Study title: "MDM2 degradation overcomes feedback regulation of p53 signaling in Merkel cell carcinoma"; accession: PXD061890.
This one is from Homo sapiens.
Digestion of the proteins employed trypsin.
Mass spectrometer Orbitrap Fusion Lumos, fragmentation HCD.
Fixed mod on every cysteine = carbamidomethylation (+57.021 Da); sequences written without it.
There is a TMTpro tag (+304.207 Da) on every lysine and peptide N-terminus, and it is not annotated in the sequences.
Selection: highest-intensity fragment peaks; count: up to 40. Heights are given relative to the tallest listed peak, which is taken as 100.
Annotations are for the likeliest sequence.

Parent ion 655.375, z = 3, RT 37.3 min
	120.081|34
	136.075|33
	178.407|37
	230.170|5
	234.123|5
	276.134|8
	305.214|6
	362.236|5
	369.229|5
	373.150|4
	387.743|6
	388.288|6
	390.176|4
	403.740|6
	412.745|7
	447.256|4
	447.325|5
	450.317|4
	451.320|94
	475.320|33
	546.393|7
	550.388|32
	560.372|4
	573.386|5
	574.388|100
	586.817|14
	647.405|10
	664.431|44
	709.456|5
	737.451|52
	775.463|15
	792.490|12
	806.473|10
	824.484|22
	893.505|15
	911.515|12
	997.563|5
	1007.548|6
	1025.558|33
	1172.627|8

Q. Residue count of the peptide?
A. The peptide is 12 residues long.

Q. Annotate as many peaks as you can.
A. F immonium (120.081); Y immonium (136.075); internal-FQ (276.134); whole tag (305.214); b1 (362.236); internal-NFQ (390.176); a2 (447.325); y1 (451.320); b2 (475.320); a3 (546.393); y2 (550.388); b3 (574.388); y3-NH3 (647.405); y3 (664.431); a4 (709.456); b4 (737.451); y4-NH3 (775.463); y4 (792.490); b5-H2O (806.473); b5 (824.484); b6-H2O (893.505); b6 (911.515); a7 (997.563); b7-H2O (1007.548); b7 (1025.558); b8 (1172.627)

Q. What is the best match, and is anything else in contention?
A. GLVYSSNFQNVK (secure)

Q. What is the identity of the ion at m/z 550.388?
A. Ion: y2. m/z: 550.388. Corresponds to the last 2 residues (VK), charge 1+.

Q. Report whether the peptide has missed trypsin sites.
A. None present.

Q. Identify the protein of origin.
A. 28S rRNA (cytosine-C(5))-methyltransferase (NSUN5, Q96P11), residues 23 to 34.